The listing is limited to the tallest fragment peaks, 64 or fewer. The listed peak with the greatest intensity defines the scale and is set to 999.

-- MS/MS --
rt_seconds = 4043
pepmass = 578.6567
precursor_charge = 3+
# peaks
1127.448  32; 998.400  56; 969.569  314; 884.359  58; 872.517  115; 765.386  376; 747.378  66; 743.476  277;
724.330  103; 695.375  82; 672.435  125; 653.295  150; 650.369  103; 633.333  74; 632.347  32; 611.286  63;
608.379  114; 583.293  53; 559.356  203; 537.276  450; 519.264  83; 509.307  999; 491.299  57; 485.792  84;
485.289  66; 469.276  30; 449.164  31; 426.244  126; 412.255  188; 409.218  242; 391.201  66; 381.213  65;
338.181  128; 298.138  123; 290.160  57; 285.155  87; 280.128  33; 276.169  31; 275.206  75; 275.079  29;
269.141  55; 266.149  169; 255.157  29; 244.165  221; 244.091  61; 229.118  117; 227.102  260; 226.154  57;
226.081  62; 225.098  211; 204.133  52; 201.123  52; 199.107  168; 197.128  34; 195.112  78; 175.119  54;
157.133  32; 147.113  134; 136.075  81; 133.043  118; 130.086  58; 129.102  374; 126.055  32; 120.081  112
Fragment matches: {"147.113": "y1", "275.206": "y2", "559.356": "y5", "672.435": "y6", "743.476": "y7", "872.517": "y8", "969.569": "y9", "485.289": "y9++", "225.098": "b2", "338.181": "b3", "409.218": "b4", "537.276": "b5", "269.141": "b5++", "765.386": "b7", "129.102": "y1-H2O", "130.086": "y1-NH3", "519.264": "b5-H2O", "632.347": "b6-H2O", "633.333": "b6-NH3", "747.378": "b7-H2O", "280.128": "internal PEA-H2O", "285.155": "internal LGN", "298.138": "internal PEA"}
Sequences that fit:
1. HSIAQLDPEALGNIKK | 99%
Modified residues: none | Chemical formula: C76H128N22O24 | Monoisotopic mass: 1732.9472 Da | Explained intensity: 46% | Protein: Borealin (CDCA8, Q53HL2) | Position in protein: 249-264 | Neutral mass: 1732.948 Da | Residues the ladder does not order: H1-S2, L6-D7, G12-I14

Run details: Sample: Homo sapiens. The sample: material: cultured cells; fraction: HILIC fraction 13. For digestion, trypsin was used. Fragmentation by HCD.